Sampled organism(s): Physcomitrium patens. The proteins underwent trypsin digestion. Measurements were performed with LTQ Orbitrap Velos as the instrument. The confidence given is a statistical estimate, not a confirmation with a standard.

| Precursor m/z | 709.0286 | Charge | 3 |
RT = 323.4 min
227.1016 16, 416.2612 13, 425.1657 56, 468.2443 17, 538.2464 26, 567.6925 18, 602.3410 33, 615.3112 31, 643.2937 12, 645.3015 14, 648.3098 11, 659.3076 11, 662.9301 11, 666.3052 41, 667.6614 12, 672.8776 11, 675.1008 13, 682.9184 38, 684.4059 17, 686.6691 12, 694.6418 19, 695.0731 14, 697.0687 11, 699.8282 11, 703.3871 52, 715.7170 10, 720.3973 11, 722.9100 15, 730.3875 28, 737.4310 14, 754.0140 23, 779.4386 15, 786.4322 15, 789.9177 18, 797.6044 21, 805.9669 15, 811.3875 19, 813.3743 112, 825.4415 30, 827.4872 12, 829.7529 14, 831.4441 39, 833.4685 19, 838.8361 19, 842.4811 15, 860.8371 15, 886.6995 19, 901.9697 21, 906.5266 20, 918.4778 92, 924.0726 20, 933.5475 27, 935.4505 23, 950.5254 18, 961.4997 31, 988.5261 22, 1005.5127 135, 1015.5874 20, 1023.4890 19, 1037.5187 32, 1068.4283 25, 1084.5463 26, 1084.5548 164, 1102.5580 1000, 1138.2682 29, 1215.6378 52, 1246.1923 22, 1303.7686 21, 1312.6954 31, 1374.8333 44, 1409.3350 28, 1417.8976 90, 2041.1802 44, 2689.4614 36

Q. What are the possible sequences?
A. [Gln->pyro-Glu]-QSPELQFPIPSSQTWAVAR (prob. 0.99)

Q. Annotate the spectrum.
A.
m/z 416.2612: y_4
m/z 602.3410: y_5
m/z 703.3871: y_6
m/z 831.4441: y_7
m/z 918.4778: y_8
m/z 1005.5127: y_9
m/z 1102.5580: y_10
m/z 1215.6378: y_11
m/z 1312.6954: y_12
m/z 730.3875: y_13++
m/z 425.1657: b_4
m/z 538.2464: b_5
m/z 666.3052: b_6
m/z 813.3743: b_7
m/z 1084.5548: y_10-H2O
m/z 227.1016: int. PE
m/z 468.2443: int. PELQ
m/z 615.3112: int. PELQF